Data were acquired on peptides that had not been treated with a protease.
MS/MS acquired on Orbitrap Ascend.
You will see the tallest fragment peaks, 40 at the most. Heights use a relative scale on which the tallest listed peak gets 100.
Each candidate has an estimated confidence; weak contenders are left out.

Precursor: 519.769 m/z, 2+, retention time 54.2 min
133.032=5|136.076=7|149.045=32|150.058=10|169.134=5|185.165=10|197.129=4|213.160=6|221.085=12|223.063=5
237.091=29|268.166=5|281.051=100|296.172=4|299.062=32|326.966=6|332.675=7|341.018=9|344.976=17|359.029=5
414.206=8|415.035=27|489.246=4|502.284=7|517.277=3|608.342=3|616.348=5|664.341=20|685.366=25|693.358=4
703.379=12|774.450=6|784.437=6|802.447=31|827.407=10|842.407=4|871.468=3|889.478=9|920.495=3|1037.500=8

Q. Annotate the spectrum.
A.
150.058 y1
169.134 a2
197.129 b2
237.091 y2
517.277 int(PPPPQ)
616.348 b6
685.366 b7-H2O
703.379 b7
774.450 a8
784.437 b8-H2O
802.447 b8
842.407 y8
871.468 b9-H2O
889.478 b9

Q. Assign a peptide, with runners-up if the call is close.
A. VPPPPQSVSM, 0.98

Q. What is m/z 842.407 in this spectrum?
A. mz=842.407; ion=y8; description=the last 8 residues (PPPQSVSM), charge 1+

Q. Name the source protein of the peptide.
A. SHC-transforming protein 1 (SHC1, P29353), residues 470 to 479.

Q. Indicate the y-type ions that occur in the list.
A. y1, y2 and y8.